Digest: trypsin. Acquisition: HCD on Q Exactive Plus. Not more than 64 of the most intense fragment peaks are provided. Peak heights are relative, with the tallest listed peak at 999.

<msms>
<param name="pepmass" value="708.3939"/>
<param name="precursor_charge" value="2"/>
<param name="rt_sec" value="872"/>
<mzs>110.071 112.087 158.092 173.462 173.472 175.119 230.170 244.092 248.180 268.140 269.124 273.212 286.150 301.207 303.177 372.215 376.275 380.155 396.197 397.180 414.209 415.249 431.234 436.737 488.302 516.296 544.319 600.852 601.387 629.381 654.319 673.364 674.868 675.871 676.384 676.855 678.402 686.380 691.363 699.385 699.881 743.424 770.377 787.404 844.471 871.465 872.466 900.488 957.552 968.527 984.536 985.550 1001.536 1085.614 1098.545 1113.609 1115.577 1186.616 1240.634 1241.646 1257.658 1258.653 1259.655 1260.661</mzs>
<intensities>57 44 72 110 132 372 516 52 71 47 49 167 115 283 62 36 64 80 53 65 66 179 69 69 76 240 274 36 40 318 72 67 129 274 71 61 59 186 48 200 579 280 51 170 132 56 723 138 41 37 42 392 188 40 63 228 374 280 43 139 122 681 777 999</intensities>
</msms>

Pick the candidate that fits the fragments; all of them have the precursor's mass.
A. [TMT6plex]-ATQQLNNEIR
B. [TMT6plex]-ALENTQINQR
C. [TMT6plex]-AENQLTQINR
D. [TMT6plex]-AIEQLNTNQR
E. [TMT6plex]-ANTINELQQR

[TMT6plex]-ANTINELQQR, candidate E. Counting the matched b and y ions gives 4 for A, 6 for B, 4 for C, 6 for D and 17 for E.

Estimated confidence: 0.99
Interpreted peaks: y1 = 175.119 | y2 = 303.177 | y3 = 431.234 | y4 = 544.319 | y5 = 673.364 | y6 = 787.404 | y7 = 900.488 | y8 = 1001.536 | y9 = 1115.577 | b1 = 301.207 | b2 = 415.249 | b3 = 516.296 | b4 = 629.381 | b5 = 743.424 | b6 = 872.466 | b7 = 985.550 | b8 = 1113.609 | y1-NH3 = 158.092 | y2-NH3 = 286.150 | y3-NH3 = 414.209 | y6-NH3 = 770.377 | y9-NH3 = 1098.545 | b7-NH3 = 968.527 | a1 = 273.212 | a3 = 488.302 | a4 = 601.387 | a6 = 844.471 | a7 = 957.552 | a8 = 1085.614 | parent-H2O++ = 699.385 | parent-NH3++ = 699.881 | internal-NE = 244.092 | immonium R-NH3 = 112.087 | whole tag = 230.170